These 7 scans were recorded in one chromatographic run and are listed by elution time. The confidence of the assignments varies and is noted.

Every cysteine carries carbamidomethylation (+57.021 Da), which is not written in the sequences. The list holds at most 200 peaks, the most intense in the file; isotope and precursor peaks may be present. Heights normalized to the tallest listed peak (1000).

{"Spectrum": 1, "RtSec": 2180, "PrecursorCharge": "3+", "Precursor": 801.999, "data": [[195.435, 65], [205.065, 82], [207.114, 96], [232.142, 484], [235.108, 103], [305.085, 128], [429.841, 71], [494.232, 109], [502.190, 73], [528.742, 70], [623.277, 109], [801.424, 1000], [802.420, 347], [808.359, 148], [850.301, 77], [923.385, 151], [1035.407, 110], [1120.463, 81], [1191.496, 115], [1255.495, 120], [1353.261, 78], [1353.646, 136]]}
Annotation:
232.14 y2
494.23 y4
623.28 y5
808.36 y7
923.39 y8
1255.50 y11
1120.46 y21^2+
235.11 b2
1035.41 b10
1191.50 y11-64
207.11 a2
Call: YANDADAENAIANM(ox)DGQEFDGR picked at isotope +1
Conf.: 85%
Competing matches: none

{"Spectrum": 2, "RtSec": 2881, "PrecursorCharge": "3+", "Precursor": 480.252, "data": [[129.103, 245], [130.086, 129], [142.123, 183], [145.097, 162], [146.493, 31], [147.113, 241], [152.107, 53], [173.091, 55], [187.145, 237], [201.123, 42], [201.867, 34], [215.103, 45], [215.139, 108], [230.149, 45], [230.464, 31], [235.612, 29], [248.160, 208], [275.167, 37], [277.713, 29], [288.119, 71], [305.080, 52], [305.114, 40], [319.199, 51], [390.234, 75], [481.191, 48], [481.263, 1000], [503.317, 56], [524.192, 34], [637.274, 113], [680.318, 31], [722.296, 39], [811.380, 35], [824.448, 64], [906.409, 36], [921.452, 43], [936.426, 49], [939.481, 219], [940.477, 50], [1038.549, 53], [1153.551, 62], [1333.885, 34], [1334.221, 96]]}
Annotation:
147.11 y1
248.16 y2
319.20 y3
390.23 y4
503.32 y5
824.45 y8
939.48 y9
1038.55 y10
1153.55 y11
215.14 b2
936.43 b9
129.10 y1-18
130.09 y1-17
230.15 y2-18
921.45 y9-18
187.15 a2
145.10 TA-28 internal
173.09 TA internal
215.10 DV internal
288.12 TAD internal
940.48 y9 iso1
Call: LTADVDALDIAATK and a sodium ion in place of a proton (+21.982 Da), position not fixed by the fragments
Conf.: 90%
Competing matches: none

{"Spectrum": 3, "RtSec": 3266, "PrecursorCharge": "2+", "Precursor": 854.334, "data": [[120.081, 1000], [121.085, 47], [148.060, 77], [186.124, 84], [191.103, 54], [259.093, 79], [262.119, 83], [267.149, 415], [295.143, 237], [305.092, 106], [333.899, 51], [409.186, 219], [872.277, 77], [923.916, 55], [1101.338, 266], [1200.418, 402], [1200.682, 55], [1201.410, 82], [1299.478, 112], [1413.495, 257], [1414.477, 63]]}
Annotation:
148.06 y1
872.28 y7
1101.34 y9
1200.42 y10
1299.48 y11
295.14 b2
409.19 b3
259.09 y2-18
267.15 a2
262.12 FN internal
120.08 imm F
121.09 imm F iso1
Call: FFNVVNDEAEEDEE, carrying a sodium ion in place of a proton (+21.982 Da) at an undetermined site
Conf.: 40%
Competing matches: none

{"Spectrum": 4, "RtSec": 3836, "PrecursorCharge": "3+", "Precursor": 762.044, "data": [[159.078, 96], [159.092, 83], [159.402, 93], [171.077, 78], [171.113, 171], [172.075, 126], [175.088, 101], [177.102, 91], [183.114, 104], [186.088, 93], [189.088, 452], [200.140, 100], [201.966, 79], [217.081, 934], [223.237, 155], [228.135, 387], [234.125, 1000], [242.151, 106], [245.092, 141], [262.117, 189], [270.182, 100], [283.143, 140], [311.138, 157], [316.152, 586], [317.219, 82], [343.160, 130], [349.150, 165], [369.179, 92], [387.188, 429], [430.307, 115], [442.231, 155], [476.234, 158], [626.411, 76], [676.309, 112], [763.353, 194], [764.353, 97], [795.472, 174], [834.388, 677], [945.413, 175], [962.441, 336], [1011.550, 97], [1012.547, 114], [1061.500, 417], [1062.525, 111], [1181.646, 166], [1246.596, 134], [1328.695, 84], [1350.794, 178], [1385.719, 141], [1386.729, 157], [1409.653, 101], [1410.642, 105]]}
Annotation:
476.23 y4
676.31 y6
834.39 y8
962.44 y9
1061.50 y10
1246.60 y12
1409.65 y13
217.08 b2
316.15 b3
387.19 b4
945.41 y9-17
369.18 b4-18
189.09 a2
159.08 AS internal
171.11 VA internal
186.09 GQ internal
200.14 QV-28 internal
228.14 QV internal
242.15 AVA internal
270.18 VAV internal
283.14 FY-28 internal
311.14 FY internal
349.15 YGQ internal
Call: SEVAVAGLFYGQVQASAEDVDK picked at isotope +1
Conf.: 90%
Competing matches: none

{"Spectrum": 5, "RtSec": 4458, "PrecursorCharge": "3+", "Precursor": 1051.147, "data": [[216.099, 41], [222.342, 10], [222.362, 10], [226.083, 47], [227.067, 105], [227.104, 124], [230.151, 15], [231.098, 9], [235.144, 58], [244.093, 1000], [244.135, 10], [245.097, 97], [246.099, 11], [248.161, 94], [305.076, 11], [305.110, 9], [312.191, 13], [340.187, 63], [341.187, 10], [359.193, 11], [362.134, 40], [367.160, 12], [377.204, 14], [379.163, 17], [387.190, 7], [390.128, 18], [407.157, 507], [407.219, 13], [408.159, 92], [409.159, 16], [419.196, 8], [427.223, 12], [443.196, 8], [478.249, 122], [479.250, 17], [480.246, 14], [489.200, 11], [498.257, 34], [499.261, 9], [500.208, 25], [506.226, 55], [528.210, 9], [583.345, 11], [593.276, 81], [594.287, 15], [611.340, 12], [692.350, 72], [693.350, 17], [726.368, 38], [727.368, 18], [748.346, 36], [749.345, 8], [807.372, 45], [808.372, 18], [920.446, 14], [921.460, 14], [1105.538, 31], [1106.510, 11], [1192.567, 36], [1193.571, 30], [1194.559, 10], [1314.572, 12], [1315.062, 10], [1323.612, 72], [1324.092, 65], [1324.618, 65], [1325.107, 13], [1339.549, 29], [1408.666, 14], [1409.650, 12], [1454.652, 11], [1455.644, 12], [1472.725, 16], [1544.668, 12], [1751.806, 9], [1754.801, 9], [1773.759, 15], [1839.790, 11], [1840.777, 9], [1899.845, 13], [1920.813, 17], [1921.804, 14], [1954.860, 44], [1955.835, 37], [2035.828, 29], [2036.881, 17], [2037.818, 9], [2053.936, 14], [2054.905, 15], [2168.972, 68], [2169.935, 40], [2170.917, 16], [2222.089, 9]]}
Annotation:
248.16 y2
377.20 y3
478.25 y4
593.28 y5
692.35 y6
807.37 y7
920.45 y8
1105.54 y10
1192.57 y11
1544.67 y14
1773.76 y16
1920.81 y17
1323.61 y24^2+
1454.65 y26^2+
244.09 b2
407.16 b3
506.23 b4
230.15 y2-18
359.19 y3-18
226.08 b2-18
227.07 b2-17
390.13 b3-17
489.20 b4-17
216.10 a2
379.16 a3
227.10 PE internal
231.10 TE internal
340.19 PEI internal
387.19 SALD internal
498.26 PEISA internal
611.34 PEISAL internal
245.10 b2 iso1
246.10 b2 iso2
341.19 PEI internal iso1
408.16 b3 iso1
409.16 b3 iso2
479.25 y4 iso1
499.26 PEISA internal iso1
693.35 y6 iso1
808.37 y7 iso1
1193.57 y11 iso1
1921.80 y17 iso1
Call: DQYVPEISALDFTQNSESGQLDVDTETK plus a sodium ion in place of a proton (+21.982 Da), site not determined
Conf.: 90%
Competing matches: none

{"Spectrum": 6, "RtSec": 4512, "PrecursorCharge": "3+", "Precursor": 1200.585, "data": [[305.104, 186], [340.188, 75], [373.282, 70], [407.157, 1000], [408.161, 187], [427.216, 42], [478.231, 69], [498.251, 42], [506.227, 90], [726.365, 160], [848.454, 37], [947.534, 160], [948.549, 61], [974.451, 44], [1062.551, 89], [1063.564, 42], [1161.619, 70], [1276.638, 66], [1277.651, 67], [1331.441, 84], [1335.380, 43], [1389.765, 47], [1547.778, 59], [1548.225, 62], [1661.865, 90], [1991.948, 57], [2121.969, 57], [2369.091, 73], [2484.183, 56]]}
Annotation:
373.28 y3
947.53 y8
1062.55 y9
1161.62 y10
1276.64 y11
1389.77 y12
1661.87 y15
1991.95 y18
407.16 b3
506.23 b4
478.23 a4
340.19 PEI internal
427.22 PEIS internal
498.25 PEISA internal
408.16 b3 iso1
1277.65 y11 iso1
Call: DQYVPEISALDFTQNSESGQLDVDTETKDLLK picked at isotope +1
Conf.: 65%
Competing matches: DQYVPEISALDFTQN(deam)SESGQLDVDTETKDLLK 20%

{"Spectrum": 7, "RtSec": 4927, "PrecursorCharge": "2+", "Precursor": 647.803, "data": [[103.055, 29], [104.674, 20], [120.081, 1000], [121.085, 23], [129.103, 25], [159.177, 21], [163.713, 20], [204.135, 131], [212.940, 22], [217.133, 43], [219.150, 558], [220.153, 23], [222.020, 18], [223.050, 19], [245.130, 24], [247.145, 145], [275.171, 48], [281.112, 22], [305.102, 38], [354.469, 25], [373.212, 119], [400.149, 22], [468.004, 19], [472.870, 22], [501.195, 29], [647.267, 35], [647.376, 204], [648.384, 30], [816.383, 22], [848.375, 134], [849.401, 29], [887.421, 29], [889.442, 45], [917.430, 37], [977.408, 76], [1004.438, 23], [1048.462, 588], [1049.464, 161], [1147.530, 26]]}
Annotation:
400.15 y3
501.20 y4
848.38 y7
1048.46 y9
1147.53 y10
247.15 b2
219.15 a2
217.13 PF-28 internal
245.13 PF internal
120.08 imm F
121.09 imm F iso1
220.15 a2 iso1
1049.46 y9 iso1
Call: FVAESFLTPFD + a sodium ion in place of a proton (+21.982 Da) (site open)
Conf.: 90%
Competing matches: none

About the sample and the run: The sample comes from Sordaria macrospora. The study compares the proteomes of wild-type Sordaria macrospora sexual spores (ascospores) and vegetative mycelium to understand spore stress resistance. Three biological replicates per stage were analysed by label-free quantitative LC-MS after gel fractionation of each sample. Sample conditions: genotype: wild type; medium: SWG medium. enzyme=trypsin. Instrument used: Q Exactive HF. Fragmentation used: HCD.